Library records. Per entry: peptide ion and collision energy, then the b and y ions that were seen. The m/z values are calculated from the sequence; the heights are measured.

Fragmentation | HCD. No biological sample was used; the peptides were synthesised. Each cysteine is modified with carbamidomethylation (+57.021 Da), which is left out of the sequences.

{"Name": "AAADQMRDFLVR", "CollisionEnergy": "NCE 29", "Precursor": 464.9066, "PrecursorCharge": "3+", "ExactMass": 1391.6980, "mz_array": [143.081, 175.119, 468.758, 532.787, 534.340, 590.301, 625.819, 649.367, 661.338], "intensity_array": [120, 40, 30, 190, 40, 230, 1000, 10, 350], "label": ["b2", "y1", "y7(2+)", "y8(2+)", "y4", "y9(2+)", "y10(2+)", "y5", "y11(2+)"]}

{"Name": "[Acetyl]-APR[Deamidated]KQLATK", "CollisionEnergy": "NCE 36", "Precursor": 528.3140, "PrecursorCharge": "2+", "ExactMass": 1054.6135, "mz_array": [147.113, 248.160, 319.198, 344.721, 423.264, 432.282, 471.790, 560.340, 688.435, 845.520], "intensity_array": [510, 310, 90, 50, 80, 100, 1000, 180, 920, 50], "label": ["y1", "y2", "y3", "y6(2+)", "y7(2+)", "y4", "y8(2+)", "y5", "y6", "y7"]}

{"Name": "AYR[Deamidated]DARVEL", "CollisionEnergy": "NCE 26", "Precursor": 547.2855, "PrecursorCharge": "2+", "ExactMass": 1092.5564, "mz_array": [132.102, 235.108, 261.145, 360.213, 367.683, 392.193, 417.217, 430.235, 481.738, 507.220, 511.767, 516.314, 587.351, 702.378, 734.358, 833.426, 859.463, 962.469], "intensity_array": [160, 620, 60, 30, 30, 110, 20, 250, 210, 30, 170, 100, 260, 1000, 60, 90, 390, 80], "label": ["y1", "b2", "y2", "y3", "b6(2+)", "b3", "b7(2+)", "y7(2+)", "b8(2+)", "b4", "y8(2+)", "y4", "y5", "y6", "b6", "b7", "y7", "b8"]}

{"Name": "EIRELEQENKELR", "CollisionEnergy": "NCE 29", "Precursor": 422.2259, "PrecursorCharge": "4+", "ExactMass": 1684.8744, "mz_array": [175.119, 273.174, 288.203, 330.195, 385.706, 394.717, 399.235, 417.246, 449.735, 458.746, 481.923, 514.256, 519.618, 523.267, 528.278, 545.341, 579.809, 641.362, 659.383, 770.404, 788.426, 916.485], "intensity_array": [180, 50, 560, 170, 240, 110, 90, 400, 590, 220, 190, 1000, 100, 360, 80, 180, 60, 40, 230, 50, 190, 10], "label": ["y1", "y4(2+)", "y2", "y5(2+)", "b6(2+)", "y6(2+)", "b3", "y3", "b7(2+)", "y7(2+)", "y11(3+)", "b8(2+)", "y12(3+)", "y8(2+)", "b4", "y4", "y9(2+)", "b5", "y5", "b6", "y6", "y7"]}

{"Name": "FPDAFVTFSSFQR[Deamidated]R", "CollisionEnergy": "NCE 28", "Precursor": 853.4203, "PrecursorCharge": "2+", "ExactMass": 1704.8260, "mz_array": [175.119, 245.128, 332.204, 360.155, 431.193, 460.263, 578.261, 607.331, 677.329, 694.363, 778.377, 779.886, 781.395, 925.445, 928.464, 1012.477, 1029.511, 1128.580, 1275.648, 1346.685, 1461.712], "intensity_array": [120, 80, 20, 250, 530, 30, 250, 80, 220, 130, 80, 130, 320, 30, 390, 120, 1000, 560, 290, 100, 150], "label": ["y1", "b2", "y2", "b3", "b4", "y3", "b5", "y4", "b6", "y5", "b7", "y13(2+)", "y6", "b8", "y7", "b9", "y8", "y9", "y10", "y11", "y12"]}

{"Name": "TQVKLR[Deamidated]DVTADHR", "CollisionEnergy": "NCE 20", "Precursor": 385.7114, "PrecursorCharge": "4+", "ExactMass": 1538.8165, "mz_array": [156.593, 175.119, 214.106, 230.114, 249.625, 271.800, 300.148, 312.178, 329.182, 349.683, 404.555, 407.196, 427.205, 437.577, 457.277, 480.264, 485.739, 498.242, 521.798, 542.281, 570.361, 599.290, 606.328, 698.358], "intensity_array": [90, 30, 30, 330, 70, 30, 170, 240, 20, 110, 110, 190, 160, 1000, 30, 110, 10, 210, 20, 100, 20, 220, 40, 20], "label": ["y2(2+)", "y1", "y3(2+)", "b2", "y4(2+)", "y7(3+)", "y5(2+)", "y2", "b3", "y6(2+)", "y10(3+)", "y7(2+)", "y3", "y11(3+)", "b4", "y12(3+)", "y8(2+)", "y4", "b9(2+)", "y9(2+)", "b5", "y5", "y10(2+)", "y6"]}

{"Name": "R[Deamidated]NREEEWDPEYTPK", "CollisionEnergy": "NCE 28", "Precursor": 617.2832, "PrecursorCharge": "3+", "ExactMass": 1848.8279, "mz_array": [147.113, 244.166, 345.213, 367.690, 408.186, 425.203, 501.225, 508.277, 518.243, 557.279, 558.739, 637.319, 686.322, 734.372, 789.857, 815.364, 846.879, 849.399, 1001.444, 1035.478, 1116.470], "intensity_array": [20, 130, 60, 670, 50, 70, 30, 80, 20, 10, 80, 90, 60, 1000, 20, 260, 40, 230, 40, 70, 160], "label": ["y1", "y2", "y3", "y6(2+)", "b6(2+)", "y7(2+)", "b7(2+)", "y4", "y8(2+)", "b4", "b8(2+)", "y5", "b5", "y6", "y12(2+)", "b6", "y13(2+)", "y7", "b7", "y8", "b8"]}

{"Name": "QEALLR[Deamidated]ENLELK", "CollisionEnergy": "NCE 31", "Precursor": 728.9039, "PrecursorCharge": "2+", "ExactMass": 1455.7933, "mz_array": [147.113, 258.108, 260.197, 329.146, 502.324, 534.788, 745.409, 902.494, 955.484, 1015.578, 1197.611, 1199.699, 1310.695], "intensity_array": [1000, 290, 790, 240, 440, 170, 200, 160, 510, 180, 990, 150, 210], "label": ["y1", "b2", "y2", "b3", "y4", "b9(2+)", "y6", "y7", "b8", "y8", "b10", "y10", "b11"]}

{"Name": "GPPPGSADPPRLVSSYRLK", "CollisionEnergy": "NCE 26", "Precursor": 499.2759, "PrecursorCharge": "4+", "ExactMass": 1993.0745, "mz_array": [155.081, 252.134, 439.266, 581.656, 609.870, 614.007, 658.396, 679.305, 715.909, 794.944, 823.455, 871.981], "intensity_array": [210, 40, 210, 330, 20, 1000, 450, 10, 10, 10, 40, 30], "label": ["b2", "b3", "y11(3+)", "y16(3+)", "y10(2+)", "y17(3+)", "y11(2+)", "b8", "y12(2+)", "y14(2+)", "y15(2+)", "y16(2+)"]}

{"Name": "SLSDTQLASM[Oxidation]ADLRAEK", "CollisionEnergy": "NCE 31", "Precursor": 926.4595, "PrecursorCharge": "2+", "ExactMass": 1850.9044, "mz_array": [147.113, 201.123, 276.155, 288.155, 347.193, 403.182, 503.294, 504.230, 610.819, 616.378, 632.289, 674.848, 725.372, 731.405, 745.373, 753.367, 782.885, 802.442, 816.410, 826.401, 949.477, 1036.509, 1107.546, 1220.630, 1236.541, 1348.689, 1449.737, 1505.726, 1564.764, 1651.796], "intensity_array": [110, 250, 80, 70, 120, 130, 130, 200, 30, 590, 190, 70, 440, 210, 200, 20, 130, 240, 100, 500, 190, 660, 1000, 550, 30, 190, 70, 30, 60, 30], "label": ["y1", "b2", "y2", "b3", "y3", "b4", "y4", "b5", "y11(2+)", "y5", "b6", "y12(2+)", "y13(2+)", "y6", "b7", "b14(2+)", "y14(2+)", "y7", "b8", "y15(2+)", "y8", "y9", "y10", "y11", "b12", "y12", "y13", "b14", "y14", "y15"]}

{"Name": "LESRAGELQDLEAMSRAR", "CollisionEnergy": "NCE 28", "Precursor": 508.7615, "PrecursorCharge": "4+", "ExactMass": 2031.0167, "mz_array": [175.119, 243.134, 310.668, 346.187, 372.188, 410.708, 428.730, 467.250, 492.759, 524.764, 568.293, 588.793, 597.304, 614.326, 620.330, 640.318, 645.335, 743.368, 773.886, 856.452, 1099.538], "intensity_array": [20, 120, 10, 70, 10, 100, 20, 260, 20, 560, 20, 350, 1000, 50, 10, 840, 70, 270, 20, 110, 20], "label": ["y1", "b2", "y5(2+)", "y6(2+)", "b7(2+)", "y7(2+)", "b8(2+)", "y8(2+)", "b9(2+)", "y9(2+)", "y15(3+)", "y10(2+)", "y16(3+)", "b6", "y5", "y17(3+)", "y11(2+)", "b7", "y14(2+)", "b8", "b10"]}